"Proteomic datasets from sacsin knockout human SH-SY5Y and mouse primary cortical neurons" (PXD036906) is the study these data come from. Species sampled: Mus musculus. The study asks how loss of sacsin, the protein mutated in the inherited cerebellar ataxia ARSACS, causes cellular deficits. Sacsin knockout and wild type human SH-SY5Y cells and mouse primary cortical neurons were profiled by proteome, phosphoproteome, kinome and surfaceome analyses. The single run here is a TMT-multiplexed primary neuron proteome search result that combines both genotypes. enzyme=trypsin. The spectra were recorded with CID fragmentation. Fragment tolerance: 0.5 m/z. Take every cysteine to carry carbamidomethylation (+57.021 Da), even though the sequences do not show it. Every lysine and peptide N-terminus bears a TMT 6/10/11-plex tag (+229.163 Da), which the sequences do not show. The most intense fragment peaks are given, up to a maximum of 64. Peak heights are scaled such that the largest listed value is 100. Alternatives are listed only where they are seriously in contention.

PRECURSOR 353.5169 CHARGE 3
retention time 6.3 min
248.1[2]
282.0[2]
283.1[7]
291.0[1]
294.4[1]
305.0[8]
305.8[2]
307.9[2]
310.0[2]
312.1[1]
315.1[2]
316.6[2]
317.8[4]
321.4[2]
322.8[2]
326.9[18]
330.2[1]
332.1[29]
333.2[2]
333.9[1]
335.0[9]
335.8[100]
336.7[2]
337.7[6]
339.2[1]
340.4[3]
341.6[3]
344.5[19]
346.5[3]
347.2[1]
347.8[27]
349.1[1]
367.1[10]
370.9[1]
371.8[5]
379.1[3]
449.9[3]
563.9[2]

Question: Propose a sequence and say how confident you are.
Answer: HQNAM[+15.9949]GR 85%; or other 15%

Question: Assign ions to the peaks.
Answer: {"b4-17^2 or b4-18^2": 332.1, "b1": 367.1, "y6^2": 346.5, "y4": 449.9, "y3": 379.1}

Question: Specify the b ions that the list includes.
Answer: b1.

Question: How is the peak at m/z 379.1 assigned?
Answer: Ion y3 is the peak at m/z 379.1: the last 3 residues (MGR), charge 1+.

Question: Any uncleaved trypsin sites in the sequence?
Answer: Count: 0.